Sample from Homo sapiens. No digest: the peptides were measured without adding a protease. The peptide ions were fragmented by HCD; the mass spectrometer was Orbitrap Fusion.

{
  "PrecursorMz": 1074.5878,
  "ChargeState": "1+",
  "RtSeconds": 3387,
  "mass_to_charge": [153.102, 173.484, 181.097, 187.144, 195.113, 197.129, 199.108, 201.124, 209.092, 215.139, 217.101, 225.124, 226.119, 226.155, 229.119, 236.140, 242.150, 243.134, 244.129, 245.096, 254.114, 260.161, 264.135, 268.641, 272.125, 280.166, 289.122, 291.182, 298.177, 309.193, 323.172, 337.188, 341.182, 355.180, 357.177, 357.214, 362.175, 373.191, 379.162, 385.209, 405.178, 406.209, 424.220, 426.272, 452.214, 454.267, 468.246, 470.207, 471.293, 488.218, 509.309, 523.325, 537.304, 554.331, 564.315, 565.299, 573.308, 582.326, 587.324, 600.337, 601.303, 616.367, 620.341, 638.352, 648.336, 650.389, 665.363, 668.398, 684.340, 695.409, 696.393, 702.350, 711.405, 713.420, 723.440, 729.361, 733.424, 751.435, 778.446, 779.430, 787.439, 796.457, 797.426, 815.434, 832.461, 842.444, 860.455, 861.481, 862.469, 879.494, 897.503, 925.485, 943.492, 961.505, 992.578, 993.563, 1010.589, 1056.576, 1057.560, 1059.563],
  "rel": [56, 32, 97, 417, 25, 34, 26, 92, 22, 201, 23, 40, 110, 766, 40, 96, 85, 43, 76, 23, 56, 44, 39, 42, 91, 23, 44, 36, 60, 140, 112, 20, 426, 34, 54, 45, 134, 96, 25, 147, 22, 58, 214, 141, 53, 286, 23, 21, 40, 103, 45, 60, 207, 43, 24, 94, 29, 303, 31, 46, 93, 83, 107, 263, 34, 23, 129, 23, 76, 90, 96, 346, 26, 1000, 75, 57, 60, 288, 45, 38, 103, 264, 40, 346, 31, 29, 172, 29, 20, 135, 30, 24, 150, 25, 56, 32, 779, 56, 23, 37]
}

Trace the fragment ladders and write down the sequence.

For the precursor at m/z 1074.5878 in charge state 1+, the neutral mass is 1073.581 Da.

Start at 19.018 (water plus a proton) and follow the y series from the C-terminus:
y2 260.161: +241.143 = tentatively L/I + Q, order unknown
y(n) 616.367: +356.206 = unidentified residues
y(n) 713.420: +97.053 = P
y(n) 860.455: +147.035 = M(+15.99)
From the final y ion to the whole peptide (MH+): 214.13 = tentatively L/I + T, order unknown

Reading from the N-terminal end, the b series starts at a proton (1.007):
b2 215.139: +214.132 = tentatively L/I + T, order unknown
b3 362.175: +147.036 = M(+15.99)
b5 587.324: +225.149 = tentatively K + P, order unknown
b6 702.350: +115.026 = D
b7 815.434: +113.084 = L/I
b8 943.492: +128.058 = Q
Delta mass, final b ion to full peptide (MH+ minus water): 113.09 = L/I

Given the precursor mass, the b ion at 587.324 and the y ion at 616.367 break bonds that are 128.10 apart: K

Sequence with mass gaps: {214.132}M[Oxidation]PKDLQL. Read L as L or I.

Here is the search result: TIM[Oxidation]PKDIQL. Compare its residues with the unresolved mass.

The gap of 214.132 is TI, calculated 214.132.
Calculated mass 1073.579 Da; observed 1073.581 Da.

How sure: confident
Fragment assignments: y6 at 713.420, prec-64 at 1010.589, int. PKD at 341.182, a2 at 187.144, b6 at 702.350, b7 at 815.434, int. PKDIQ at 582.326, b7-64 at 751.435, int. PKDI at 454.267, y7-64 at 796.457, b6-64 at 638.352, b2 at 215.139, y7 at 860.455, b8 at 943.492, b8-64 at 879.494, b3 at 362.175, int. M[Oxidation]PKD at 488.218, a7 at 787.439, y6-17 at 696.393, int. M[Oxidation]PK at 373.191, y6-18 at 695.409, y2-18 at 242.150, y5 at 616.367, b6-18 at 684.340, b5-64 at 523.325, b3-64 at 298.177, prec-18 at 1056.576, int. DIQ at 357.177, int. KDI at 357.214, y2 at 260.161, b7-18 at 797.426, b5 at 587.324, y7-18 at 842.444, b8-18 at 925.485, prec-17 at 1057.560